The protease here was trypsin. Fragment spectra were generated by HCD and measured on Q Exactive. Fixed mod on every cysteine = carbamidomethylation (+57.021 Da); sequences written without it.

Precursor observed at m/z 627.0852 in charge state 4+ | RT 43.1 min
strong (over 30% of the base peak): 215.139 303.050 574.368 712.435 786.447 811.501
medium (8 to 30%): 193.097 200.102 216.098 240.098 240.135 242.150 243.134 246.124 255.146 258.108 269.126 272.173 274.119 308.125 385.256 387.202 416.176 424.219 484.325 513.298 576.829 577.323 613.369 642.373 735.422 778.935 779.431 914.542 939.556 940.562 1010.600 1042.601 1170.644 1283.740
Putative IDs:
* ASQEISGYLSWLQQKPDGTIKR [very likely, 90%]
Formula: C111H177N31O35
Precursor error: +3.7 ppm
Order not shown by the fragments: A1-E4, I5-L9, P16-D17, G18-R22
Annotated peaks:
215.14: internal TI
216.10: internal SQ
240.10: internal QE-H2O
242.15: internal LQ
243.13: internal EI
246.12: internal SW-CO
258.11: internal QE
269.13: b3-H2O
274.12: internal SW
308.13: internal SGY
387.20: internal LSW
416.18: b4
513.30: y9-NH3²⁺
574.37: y5
576.83: y10-H2O²⁺
577.32: y10-NH3²⁺
642.37: y11²⁺
735.42: y12²⁺
778.94: y13²⁺
779.43: y13²⁺ 13C
786.45: y7
914.54: y8
1042.60: y9
1170.64: y10
1283.74: y11